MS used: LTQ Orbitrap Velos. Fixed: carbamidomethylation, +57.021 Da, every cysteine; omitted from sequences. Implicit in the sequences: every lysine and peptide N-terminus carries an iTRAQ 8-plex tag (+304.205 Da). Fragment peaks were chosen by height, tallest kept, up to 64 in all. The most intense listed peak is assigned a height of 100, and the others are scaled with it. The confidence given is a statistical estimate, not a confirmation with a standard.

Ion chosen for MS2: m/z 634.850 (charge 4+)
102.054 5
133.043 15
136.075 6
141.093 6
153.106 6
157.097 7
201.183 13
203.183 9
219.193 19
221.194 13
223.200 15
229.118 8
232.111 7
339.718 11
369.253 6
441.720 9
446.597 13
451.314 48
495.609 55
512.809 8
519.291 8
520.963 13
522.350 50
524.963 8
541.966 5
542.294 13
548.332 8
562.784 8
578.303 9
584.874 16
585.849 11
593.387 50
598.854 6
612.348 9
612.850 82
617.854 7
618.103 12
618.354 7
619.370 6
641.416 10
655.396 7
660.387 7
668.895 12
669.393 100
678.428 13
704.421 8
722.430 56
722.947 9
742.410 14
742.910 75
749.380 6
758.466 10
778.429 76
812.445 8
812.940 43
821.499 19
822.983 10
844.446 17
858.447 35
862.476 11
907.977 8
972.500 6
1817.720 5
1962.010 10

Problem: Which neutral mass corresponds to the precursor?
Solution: 2535.371 Da = 4 × (m/z − 1.00728).

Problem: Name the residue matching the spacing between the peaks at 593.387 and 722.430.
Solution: Spacing 129.043 -> glutamate (E), residue mass 129.043.

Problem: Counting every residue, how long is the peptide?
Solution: 15 residues.

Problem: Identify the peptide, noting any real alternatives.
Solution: KATDAELM[+15.9949]ACVEAAK
P(correct): 99%

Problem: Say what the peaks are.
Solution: b7²⁺ (669.393), b6²⁺ (612.850), b9²⁺ (778.429), b8²⁺ (742.910), y4 (722.430), y3 (593.387), y2 (522.350), y1 (451.314), b10²⁺ (858.447), y5 (821.499), imm. C(cam) (133.043), b4²⁺ (512.809), y4-H2O (704.421), b5²⁺ (548.332), VE internal (229.118), b11²⁺ (907.977), b7-H2O²⁺ (660.387), b12²⁺ (972.500), b1²⁺ (369.253), imm. E (102.054)

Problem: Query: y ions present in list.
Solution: y1, y2, y3, y4 and y5.

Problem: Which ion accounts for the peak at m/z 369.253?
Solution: m/z 369.253 is due to b1²⁺, that is, the first residue (K), charge 2+.

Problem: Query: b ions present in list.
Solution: b1, b4, b5, b6, b7, b8, b9, b10, b11 and b12.